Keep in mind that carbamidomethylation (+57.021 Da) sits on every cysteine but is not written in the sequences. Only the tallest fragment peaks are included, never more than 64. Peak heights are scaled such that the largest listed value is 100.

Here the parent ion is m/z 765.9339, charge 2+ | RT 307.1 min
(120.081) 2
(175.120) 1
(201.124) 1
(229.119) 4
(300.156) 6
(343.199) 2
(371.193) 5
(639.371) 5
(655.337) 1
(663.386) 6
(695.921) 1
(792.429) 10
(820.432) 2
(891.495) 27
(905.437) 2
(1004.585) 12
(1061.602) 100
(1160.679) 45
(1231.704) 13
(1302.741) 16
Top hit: VEAAVGIVEFLVER, high
Formula: C70H115N17O21
Precursor error: +5.2 ppm
Bonds covered: 9 of 13
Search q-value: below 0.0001
Protein: Uncharacterized protein (BN1205_034040, V5B4G9)
Position in protein: 23-36
Assigned peaks: y1 at 175.120, y5 at 663.386, y6 at 792.429, y7 at 891.495, y8 at 1004.585, y9 at 1061.602, y10 at 1160.679, y11 at 1231.704, y12 at 1302.741, b2 at 229.119, b3 at 300.156, b4 at 371.193, a2 at 201.124, a4 at 343.199, Imm-F at 120.081

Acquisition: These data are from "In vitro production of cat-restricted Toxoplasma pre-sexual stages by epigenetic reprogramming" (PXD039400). The study's record names Homo sapiens and Toxoplasma gondii RH. Sample conditions: strain: RH AP2XII-1 mAID / AP2XI-2 mAID; material: infected human foreskin fibroblast cells; genotype: AP2XII-1 and AP2XI-2 conditional double knockdown (auxin-inducible degron); treatment: indole-3-acetic acid (AP2 depletion); time: 48 h; medium: DMEM with 10% fetal bovine serum. Digestion enzyme: trypsin. The instrument was Q Exactive HF.